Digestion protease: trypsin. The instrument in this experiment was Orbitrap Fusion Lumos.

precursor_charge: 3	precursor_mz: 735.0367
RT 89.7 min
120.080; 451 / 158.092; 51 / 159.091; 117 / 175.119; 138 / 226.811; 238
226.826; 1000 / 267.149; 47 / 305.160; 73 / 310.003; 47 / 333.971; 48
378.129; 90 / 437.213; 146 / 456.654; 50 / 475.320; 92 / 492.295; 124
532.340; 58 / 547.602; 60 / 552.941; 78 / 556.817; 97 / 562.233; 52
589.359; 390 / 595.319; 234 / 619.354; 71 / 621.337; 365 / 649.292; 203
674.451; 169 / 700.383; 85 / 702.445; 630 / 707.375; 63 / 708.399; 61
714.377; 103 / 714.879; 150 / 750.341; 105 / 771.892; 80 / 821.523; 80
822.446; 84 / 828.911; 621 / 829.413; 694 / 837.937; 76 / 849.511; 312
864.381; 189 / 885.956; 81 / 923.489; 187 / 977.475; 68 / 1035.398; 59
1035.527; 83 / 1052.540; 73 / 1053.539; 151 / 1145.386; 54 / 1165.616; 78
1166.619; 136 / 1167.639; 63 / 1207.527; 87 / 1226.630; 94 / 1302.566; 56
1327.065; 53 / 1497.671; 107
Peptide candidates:
  [+304.2071]-GIGGLFFDDLNTPDFDR (prob. 99%)
Mods: a TMTpro tag on the N-terminus | Error: -1.6 ppm | Bonds covered: 12 of 16 | Order not fixed by the main ion series: G1-I2, P13-D14, F15-D16
Interpreted peaks:
- 120.080: imm F
- 158.092: y1-NH3+
- 175.119: y1+
- 378.129: internal-FDD
- 437.213: y3+
- 475.320: b2+
- 532.340: b3+
- 589.359: b4+
- 649.292: y5+
- 674.451: a5+
- 702.445: b5+
- 750.341: y6+
- 821.523: a6+
- 849.511: b6+
- 864.381: y7+
- 977.475: y8+
- 1207.527: y10+
- 1226.630: b9+
Probably co-isolated: [+304.2071]-MK[+304.2071]DEEWNDIIETNLSSVFR (4+, m/z 734.38): y5+ 595.319, y6+ 708.399, y7+ 822.446, y8+ 923.489, y9+ 1052.540, y10+ 1165.616